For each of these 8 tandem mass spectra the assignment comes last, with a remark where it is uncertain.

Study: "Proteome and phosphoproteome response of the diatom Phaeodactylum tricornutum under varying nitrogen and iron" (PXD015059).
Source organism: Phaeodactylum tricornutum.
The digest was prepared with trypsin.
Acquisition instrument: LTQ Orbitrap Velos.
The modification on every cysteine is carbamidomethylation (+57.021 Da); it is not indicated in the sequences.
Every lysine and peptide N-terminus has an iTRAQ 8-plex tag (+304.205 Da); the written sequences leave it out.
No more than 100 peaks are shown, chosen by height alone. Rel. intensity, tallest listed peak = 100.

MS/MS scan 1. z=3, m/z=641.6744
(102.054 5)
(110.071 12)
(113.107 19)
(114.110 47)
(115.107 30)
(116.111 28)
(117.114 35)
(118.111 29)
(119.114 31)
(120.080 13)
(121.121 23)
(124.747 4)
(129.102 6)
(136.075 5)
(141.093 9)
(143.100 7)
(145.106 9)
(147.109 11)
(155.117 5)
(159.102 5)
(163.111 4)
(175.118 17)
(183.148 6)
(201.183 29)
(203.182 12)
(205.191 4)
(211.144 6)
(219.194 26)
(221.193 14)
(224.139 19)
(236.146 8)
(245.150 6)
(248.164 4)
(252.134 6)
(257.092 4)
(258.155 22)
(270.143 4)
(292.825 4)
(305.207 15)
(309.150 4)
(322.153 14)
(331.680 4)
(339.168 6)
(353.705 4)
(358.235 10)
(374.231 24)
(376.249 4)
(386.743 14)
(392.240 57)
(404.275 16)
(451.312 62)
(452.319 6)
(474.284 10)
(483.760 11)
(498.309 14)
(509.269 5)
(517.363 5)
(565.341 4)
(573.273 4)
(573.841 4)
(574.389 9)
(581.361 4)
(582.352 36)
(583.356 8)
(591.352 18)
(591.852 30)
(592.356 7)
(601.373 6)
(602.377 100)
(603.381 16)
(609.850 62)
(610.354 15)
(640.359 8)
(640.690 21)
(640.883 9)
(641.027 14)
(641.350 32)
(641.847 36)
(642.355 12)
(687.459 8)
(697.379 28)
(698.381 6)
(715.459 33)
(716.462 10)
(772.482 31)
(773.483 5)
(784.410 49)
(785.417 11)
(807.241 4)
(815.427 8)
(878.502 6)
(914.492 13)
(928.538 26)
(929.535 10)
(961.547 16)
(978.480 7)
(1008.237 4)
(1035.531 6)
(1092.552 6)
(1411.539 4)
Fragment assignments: y1 +K = 451.312, y2 +M = 582.352, y3 +D = 697.379, y4 +S = 784.410, b1 +S = 392.240, b3 +PL = 602.377, b4 +L = 715.459, b5 +G = 772.482, y6-H3PO4 2+ = 483.760, b7-H3PO4 = 928.538, a3 = 574.389, a4 = 687.459, intact tag = 305.207, reporter ion = 113.107, reporter ion = 114.110, reporter ion = 115.107, reporter ion = 116.111, reporter ion = 117.114, reporter ion = 118.111, reporter ion = 119.114, reporter ion = 121.121, y1 M+1 = 452.319, y2 M+1 = 583.356, b3 M+1 = 603.381, y3 M+1 = 698.381, b4 M+1 = 716.462, b5 M+1 = 773.483, y4 M+1 = 785.417, b7-H3PO4 M+1 = 929.535
Proposed peptide: SPLLGSS(ph)LSDMK
ID confidence: likely
Lower-ranked matches: SPLLGS(ph)SLSDMK [unlikely]
Protein: Uncharacterized protein (PHATRDRAFT_47590, B7G469)

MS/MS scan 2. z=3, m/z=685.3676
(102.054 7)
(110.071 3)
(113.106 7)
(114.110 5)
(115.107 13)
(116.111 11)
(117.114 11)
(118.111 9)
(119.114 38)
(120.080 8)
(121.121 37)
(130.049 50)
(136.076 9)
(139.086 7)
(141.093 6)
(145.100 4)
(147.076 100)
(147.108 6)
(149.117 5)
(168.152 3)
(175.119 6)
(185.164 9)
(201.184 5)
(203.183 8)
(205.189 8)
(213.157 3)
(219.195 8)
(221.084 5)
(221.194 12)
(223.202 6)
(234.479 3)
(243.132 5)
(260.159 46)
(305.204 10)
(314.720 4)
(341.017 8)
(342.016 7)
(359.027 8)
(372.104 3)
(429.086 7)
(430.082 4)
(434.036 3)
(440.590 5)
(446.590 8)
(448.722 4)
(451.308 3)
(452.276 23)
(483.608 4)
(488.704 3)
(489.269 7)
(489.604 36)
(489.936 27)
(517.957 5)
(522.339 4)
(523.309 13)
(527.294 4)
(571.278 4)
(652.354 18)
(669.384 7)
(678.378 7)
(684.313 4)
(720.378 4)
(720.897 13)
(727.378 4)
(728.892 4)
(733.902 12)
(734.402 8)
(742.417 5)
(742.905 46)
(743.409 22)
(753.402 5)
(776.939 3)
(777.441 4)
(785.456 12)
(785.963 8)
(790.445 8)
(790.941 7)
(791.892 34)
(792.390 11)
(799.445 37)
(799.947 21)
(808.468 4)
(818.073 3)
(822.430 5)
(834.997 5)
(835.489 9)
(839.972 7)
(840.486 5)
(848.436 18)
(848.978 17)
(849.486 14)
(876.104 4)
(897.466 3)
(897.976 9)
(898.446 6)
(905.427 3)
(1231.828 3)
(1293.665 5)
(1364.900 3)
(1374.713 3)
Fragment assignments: y1 +Q = 147.076, y2 +I = 260.159, b1 +F = 452.276, b2 +A = 523.309, b3 +E = 652.354, b4 +T = 753.402, b7 2+ +S(ph)TK = 727.378, b8 2+ +E = 791.892, b9 2+ +I = 848.436, b10 2+ +V = 897.976, y1-NH3 = 130.049, y2-NH3 = 243.132, b5-H3PO4 = 822.430, b7-H3PO4 2+ = 678.378, b8-H3PO4 2+ = 742.905, b9-H3PO4 2+ = 799.445, b10-H3PO4 2+ = 848.978, int IV-CO = 185.164, int IV = 213.157, imm(E) = 102.054, reporter ion = 113.106, reporter ion = 114.110, reporter ion = 115.107, reporter ion = 116.111, reporter ion = 117.114, reporter ion = 118.111, reporter ion = 119.114, reporter ion = 121.121, b8-H3PO4 2+ M+1 = 743.409, b8 2+ M+1 = 792.390, b9-H3PO4 2+ M+1 = 799.947, b10-H3PO4 2+ M+1 = 849.486
Proposed peptide: FAETS(ph)TKEIVIQ
ID confidence: probable
Lower-ranked matches: FAETST(ph)KEIVIQ [unlikely]
Chemical formula: C75[13C]14H149N20[15N]2O30P

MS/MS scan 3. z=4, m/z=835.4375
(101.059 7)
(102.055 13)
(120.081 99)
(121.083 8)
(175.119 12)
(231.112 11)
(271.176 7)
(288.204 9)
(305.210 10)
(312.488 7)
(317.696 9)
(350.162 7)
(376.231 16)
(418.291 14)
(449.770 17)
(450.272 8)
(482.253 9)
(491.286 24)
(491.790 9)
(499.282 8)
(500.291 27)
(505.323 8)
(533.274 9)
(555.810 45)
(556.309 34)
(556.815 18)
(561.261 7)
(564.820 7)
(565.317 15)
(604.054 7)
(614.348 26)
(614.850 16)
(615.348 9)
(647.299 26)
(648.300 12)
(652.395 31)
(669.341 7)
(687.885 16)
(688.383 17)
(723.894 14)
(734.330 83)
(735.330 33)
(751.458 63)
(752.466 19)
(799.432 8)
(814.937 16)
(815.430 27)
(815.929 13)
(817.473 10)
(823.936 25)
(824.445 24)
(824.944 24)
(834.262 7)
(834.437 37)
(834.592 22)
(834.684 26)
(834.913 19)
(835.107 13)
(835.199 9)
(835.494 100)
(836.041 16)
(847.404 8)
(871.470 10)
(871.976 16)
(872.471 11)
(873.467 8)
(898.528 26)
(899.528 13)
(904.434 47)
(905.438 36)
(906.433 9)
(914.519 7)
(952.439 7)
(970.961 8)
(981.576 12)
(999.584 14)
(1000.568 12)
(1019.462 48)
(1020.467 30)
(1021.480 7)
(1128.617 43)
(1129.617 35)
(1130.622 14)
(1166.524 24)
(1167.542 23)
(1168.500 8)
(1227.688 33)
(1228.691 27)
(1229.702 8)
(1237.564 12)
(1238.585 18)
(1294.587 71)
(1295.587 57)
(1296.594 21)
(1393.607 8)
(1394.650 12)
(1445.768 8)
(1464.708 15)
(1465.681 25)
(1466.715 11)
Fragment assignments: y1 +R = 175.119, y2 +I = 288.204, y5 +DDE = 647.299, y6 +S = 734.330, y7 +L = 847.404, y8 +G = 904.434, y9 +D = 1019.462, y10 +F = 1166.524, y11 +A = 1237.564, y12 +G = 1294.587, y14 +AV = 1464.708, b1 +I = 418.291, b2 +S = 505.323, b3 +F = 652.395, b4 +V = 751.458, b5 +F = 898.528, b6 +T = 999.584, b7 +E = 1128.617, b8 +V = 1227.688, b10 +FA = 1445.768, y2-NH3 = 271.176, b6-H2O = 981.576, imm(E) = 102.055, intact tag = 305.210, y5 M+1 = 648.300, y6 M+1 = 735.330, b4 M+1 = 752.466, b5 M+1 = 899.528, y8 M+1 = 905.438, y9 M+1 = 1020.467, b7 M+1 = 1129.617, b7 M+2 = 1130.622, b8 M+1 = 1228.691, b8 M+2 = 1229.702, y12 M+1 = 1295.587, y12 M+2 = 1296.594
Proposed peptide: ISFVFTEVFANSLIAVGAFDGLSDDEIR picked at isotope +2
ID confidence: probable
Lower-ranked matches: none close
Chemical formula: C146[13C]7H234N35[15N]O47 | Protein: Dynamin GTPase (DYN1, B7G3L7)

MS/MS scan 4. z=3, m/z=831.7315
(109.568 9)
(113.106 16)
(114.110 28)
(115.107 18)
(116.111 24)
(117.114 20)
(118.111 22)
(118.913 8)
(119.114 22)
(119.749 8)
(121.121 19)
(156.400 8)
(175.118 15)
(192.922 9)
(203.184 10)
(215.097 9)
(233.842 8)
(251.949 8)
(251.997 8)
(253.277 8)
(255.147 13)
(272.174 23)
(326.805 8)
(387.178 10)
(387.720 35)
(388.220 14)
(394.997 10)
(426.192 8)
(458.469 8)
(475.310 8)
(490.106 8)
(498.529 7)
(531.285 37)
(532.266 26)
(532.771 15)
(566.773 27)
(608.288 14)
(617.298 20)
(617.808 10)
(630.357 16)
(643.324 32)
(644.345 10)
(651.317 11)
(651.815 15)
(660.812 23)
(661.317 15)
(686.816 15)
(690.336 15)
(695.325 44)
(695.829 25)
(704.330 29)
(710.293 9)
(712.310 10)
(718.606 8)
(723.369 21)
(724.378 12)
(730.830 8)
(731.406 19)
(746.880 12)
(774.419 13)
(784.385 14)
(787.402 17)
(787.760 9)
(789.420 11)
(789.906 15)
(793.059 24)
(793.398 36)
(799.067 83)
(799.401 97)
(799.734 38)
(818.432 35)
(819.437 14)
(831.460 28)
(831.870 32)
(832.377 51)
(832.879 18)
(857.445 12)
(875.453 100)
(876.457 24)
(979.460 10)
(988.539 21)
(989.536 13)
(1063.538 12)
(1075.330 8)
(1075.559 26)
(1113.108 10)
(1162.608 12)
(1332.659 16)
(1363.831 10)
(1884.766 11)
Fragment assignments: y1 +R = 175.118, y2 +P = 272.174, y5 +AST = 531.285, y6 +V = 630.357, y7 +T = 731.406, y8 +S = 818.432, y9 +G = 875.453, y10 +L = 988.539, y11 +S = 1075.559, y12 +S = 1162.608, b4 2+ = 387.720, y2-NH3 = 255.147, y9-H2O = 857.445, y14-H2O = 1332.659, b8-H3PO4 2+ = 566.773, b9-H3PO4 2+ = 617.298, b10-H3PO4 2+ = 660.812, b11-H3PO4 2+ = 704.330, parent-H3PO4 3+ = 799.067, reporter ion = 113.106, reporter ion = 114.110, reporter ion = 115.107, reporter ion = 116.111, reporter ion = 117.114, reporter ion = 118.111, reporter ion = 119.114, reporter ion = 121.121, b4 2+ M+1 = 388.220, b10-H3PO4 2+ M+1 = 661.317, parent-H3PO4 3+ M+1 = 799.401, parent-H3PO4 3+ M+2 = 799.734, y8 M+1 = 819.437, y9 M+1 = 876.457, y10 M+1 = 989.536
Proposed peptide: RTPDS(ph)SN(deam)STSSLGSTVASTPR
ID confidence: probable
Lower-ranked matches: none close
Chemical formula: C90[13C]7H166N30[15N]O43P | Protein: Uncharacterized protein (PHATRDRAFT_45218, B7FWW0)

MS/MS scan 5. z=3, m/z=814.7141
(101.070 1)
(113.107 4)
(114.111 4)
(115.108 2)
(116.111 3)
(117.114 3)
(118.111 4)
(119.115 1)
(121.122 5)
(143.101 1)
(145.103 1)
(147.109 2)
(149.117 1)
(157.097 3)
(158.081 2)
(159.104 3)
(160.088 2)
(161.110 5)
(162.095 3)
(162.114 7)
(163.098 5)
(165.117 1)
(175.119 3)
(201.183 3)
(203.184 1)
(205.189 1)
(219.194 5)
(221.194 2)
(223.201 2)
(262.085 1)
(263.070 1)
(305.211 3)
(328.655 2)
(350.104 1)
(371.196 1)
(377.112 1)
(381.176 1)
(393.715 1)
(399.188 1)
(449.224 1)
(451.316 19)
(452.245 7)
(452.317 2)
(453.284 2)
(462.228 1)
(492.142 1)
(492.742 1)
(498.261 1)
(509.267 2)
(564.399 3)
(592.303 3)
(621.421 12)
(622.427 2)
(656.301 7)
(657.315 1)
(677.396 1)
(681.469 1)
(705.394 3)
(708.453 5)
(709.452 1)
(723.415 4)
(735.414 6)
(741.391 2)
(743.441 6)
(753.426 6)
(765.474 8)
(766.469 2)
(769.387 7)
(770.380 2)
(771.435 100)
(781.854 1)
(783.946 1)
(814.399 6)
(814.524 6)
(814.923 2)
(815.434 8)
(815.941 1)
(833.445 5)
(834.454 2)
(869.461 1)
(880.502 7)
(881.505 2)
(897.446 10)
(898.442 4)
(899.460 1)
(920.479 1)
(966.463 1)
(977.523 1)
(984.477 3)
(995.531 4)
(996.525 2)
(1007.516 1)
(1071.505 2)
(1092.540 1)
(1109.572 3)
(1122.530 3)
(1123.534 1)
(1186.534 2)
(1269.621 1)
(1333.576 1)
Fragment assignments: y1 +K = 451.316, y2 +I = 564.399, y3 +G = 621.421, y4 +S = 708.453, y5 +G = 765.474, y6 +D = 880.502, y7 +D = 995.531, y8 +N = 1109.572, b3 +MGM(diox) = 656.301, b4 +I = 769.387, b5 +Q = 897.446, b6 +S = 984.477, b7 +S = 1071.505, b8 +D = 1186.534, b9 +M(ox) = 1333.576, y7-H2O = 977.523, y8-NH3 = 1092.540, b6-H2O = 966.463, a4 = 741.391, int DM(ox)N = 377.112, imm(Q) = 101.070, intact tag = 305.211, reporter ion = 113.107, reporter ion = 114.111, reporter ion = 115.108, reporter ion = 116.111, reporter ion = 117.114, reporter ion = 118.111, reporter ion = 119.115, reporter ion = 121.122, y1 M+1 = 452.317, y3 M+1 = 622.427, y4 M+1 = 709.452, y6 M+1 = 881.505, b5 M+1 = 898.442
Proposed peptide: MGM(diox)IQSSDM(ox)NDDGSGIK
ID confidence: possible
Lower-ranked matches: M(diox)GMIQSSDM(ox)NDDGSGIK [possible]
Protein: Tr-type G domain-containing protein (PHATRDRAFT_44833, B7FVT4)

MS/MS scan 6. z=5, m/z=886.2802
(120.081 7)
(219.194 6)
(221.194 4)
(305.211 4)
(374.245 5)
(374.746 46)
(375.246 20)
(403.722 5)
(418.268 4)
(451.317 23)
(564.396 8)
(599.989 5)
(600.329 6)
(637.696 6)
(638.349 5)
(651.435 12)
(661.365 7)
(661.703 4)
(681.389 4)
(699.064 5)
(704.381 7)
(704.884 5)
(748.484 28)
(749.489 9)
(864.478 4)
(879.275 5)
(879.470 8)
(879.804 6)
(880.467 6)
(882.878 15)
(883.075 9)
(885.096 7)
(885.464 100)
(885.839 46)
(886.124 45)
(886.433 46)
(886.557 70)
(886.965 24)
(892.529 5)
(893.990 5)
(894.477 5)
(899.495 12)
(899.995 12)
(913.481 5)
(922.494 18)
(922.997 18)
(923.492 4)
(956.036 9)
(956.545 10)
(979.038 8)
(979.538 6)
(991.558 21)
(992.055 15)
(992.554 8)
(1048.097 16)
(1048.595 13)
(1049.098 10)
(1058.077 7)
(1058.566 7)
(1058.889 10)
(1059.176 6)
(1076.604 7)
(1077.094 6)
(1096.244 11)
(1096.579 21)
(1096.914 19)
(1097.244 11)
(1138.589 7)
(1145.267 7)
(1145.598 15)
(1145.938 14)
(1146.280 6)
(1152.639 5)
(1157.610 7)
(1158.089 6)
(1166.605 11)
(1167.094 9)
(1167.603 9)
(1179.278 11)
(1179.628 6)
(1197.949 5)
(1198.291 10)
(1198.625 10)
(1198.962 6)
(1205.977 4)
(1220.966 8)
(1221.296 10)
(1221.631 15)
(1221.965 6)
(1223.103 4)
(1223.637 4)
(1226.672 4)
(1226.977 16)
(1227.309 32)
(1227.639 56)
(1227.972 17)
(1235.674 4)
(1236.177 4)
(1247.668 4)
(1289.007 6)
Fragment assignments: y1 +K = 451.317, y2 +L = 564.396, y3 +S = 651.435, y4 +P = 748.484, y4 2+ = 374.746, y5 2+ +S = 418.268, y6 +G = 892.529, y13 2+ = 893.990, y14 2+ +G = 922.494, y15 2+ +I = 979.038, y17 2+ +GT = 1058.077, y19 2+ +GC = 1166.605, b3 +SVM(ox) = 638.349, b11 2+ = 899.495, b12 2+ +I = 956.036, b13 2+ +A = 991.558, b14 2+ +L = 1048.097, b15 2+ +G = 1076.604, b18 2+ +CGT = 1235.674, b25 3+ = 1096.244, b26 3+ +F = 1145.267, b28 3+ +TG = 1197.949, b29 3+ +S = 1226.977, y14-H2O 2+ = 913.481, y19-H2O 2+ = 1157.610, y19-NH3 2+ = 1158.089, b18-H2O 2+ = 1226.672, intact tag = 305.211, y4 2+ M+1 = 375.246, y4 M+1 = 749.489, b11 2+ M+1 = 899.995, y14 2+ M+1 = 922.997, y14 2+ M+2 = 923.492, b12 2+ M+1 = 956.545, y15 2+ M+1 = 979.538, b13 2+ M+1 = 992.055, b13 2+ M+2 = 992.554, b14 2+ M+1 = 1048.595, b14 2+ M+2 = 1049.098, b25 3+ M+1 = 1096.579, b25 3+ M+2 = 1096.914, b25 3+ M+3 = 1097.244, b26 3+ M+1 = 1145.598, b26 3+ M+2 = 1145.938, b26 3+ M+3 = 1146.280, b28 3+ M+1 = 1198.291, b28 3+ M+2 = 1198.625, b28 3+ M+3 = 1198.962, b29 3+ M+1 = 1227.309, b29 3+ M+2 = 1227.639, b29 3+ M+3 = 1227.972, b18 2+ M+1 = 1236.177
Proposed peptide: SVM(ox)PAISKTEEIALGCGTIGFDRDIFTGSPSLK picked at isotope +1
ID confidence: confident
Lower-ranked matches: none close
Chemical formula: C174[13C]21H321N48[15N]3O60S2 | Protein: Acyl-CoA dehydrogenase/oxidase N-terminal domain-containing protein (PTTT1_LOCUS48436, A0A8J9SFM7)

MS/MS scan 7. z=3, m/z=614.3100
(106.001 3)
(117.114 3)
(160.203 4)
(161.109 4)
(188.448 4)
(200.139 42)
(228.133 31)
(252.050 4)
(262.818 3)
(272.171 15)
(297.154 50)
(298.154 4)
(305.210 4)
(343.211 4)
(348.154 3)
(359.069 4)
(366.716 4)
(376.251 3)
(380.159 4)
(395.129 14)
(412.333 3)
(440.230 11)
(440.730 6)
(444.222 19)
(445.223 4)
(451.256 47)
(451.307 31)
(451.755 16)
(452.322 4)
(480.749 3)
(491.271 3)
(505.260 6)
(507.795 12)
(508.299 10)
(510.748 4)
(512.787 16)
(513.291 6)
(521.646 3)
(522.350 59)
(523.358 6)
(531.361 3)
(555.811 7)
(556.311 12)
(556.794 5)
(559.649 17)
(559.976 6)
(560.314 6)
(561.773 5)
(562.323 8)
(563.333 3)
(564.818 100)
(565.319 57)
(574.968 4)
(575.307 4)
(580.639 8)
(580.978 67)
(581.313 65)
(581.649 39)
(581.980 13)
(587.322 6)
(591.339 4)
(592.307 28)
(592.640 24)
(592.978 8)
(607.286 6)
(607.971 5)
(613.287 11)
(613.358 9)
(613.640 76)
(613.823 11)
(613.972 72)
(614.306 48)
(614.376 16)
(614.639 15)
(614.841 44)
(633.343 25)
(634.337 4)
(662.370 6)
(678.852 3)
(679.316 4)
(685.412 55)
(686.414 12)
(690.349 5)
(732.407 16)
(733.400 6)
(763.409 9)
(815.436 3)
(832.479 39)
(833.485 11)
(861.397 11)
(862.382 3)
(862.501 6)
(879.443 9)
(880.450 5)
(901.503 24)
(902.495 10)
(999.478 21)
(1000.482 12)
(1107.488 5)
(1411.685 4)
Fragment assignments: y2 +PR = 272.171, y7 = 861.397, y9 +M(ox)V = 1107.488, b1 +A = 376.251, b2 +D = 491.271, b3 +A = 562.323, b4 +A = 633.343, b5 +V = 732.407, b6 +M(ox) = 879.443, y5-H3PO4 = 591.339, y6-H3PO4 = 662.370, y7-H3PO4 = 763.409, y8-H3PO4 = 862.501, y9-H3PO4 2+ = 505.260, b11-H3PO4 2+ = 678.852, parent-H3PO4 3+ = 580.978, parent-CH4SO 3+ = 592.307, parent-NH3 3+ = 607.971, parent 3+ = 613.640, intact tag = 305.210, reporter ion = 117.114, parent-H3PO4 3+ M+1 = 581.313, parent-H3PO4 3+ M+2 = 581.649, parent-H3PO4 3+ M+3 = 581.980, parent-CH4SO 3+ M+1 = 592.640, parent-CH4SO 3+ M+2 = 592.978, parent 3+ M+1 = 613.972, parent 3+ M+2 = 614.306, parent 3+ M+3 = 614.639, b6 M+1 = 880.450
Proposed peptide: ADAAVM(ox)VTAS(ph)HLPR picked at isotope +2
ID confidence: possible
Lower-ranked matches: none close

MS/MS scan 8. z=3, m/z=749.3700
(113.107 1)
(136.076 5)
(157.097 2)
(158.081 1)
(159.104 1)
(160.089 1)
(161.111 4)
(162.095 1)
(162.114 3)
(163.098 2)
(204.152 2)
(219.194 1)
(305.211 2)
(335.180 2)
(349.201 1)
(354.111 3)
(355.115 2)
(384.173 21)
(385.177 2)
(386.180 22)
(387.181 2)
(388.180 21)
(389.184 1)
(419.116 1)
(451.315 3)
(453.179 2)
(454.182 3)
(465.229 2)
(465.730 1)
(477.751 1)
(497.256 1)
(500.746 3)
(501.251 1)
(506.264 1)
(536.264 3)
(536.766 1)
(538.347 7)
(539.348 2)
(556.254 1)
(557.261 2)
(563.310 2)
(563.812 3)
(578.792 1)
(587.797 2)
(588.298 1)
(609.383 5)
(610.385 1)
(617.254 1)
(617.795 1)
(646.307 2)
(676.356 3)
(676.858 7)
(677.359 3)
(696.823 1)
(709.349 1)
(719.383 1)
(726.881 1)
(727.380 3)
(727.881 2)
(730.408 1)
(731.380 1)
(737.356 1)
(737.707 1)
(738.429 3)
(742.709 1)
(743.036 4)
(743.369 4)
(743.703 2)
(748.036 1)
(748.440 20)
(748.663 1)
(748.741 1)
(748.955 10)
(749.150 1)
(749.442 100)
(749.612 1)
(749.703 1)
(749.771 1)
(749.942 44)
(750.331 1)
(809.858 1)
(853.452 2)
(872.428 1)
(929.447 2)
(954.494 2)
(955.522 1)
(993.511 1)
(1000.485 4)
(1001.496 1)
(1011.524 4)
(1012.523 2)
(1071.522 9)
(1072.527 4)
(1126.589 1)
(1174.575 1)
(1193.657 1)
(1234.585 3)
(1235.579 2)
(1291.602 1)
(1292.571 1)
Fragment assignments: no assignments
Proposed peptide: none found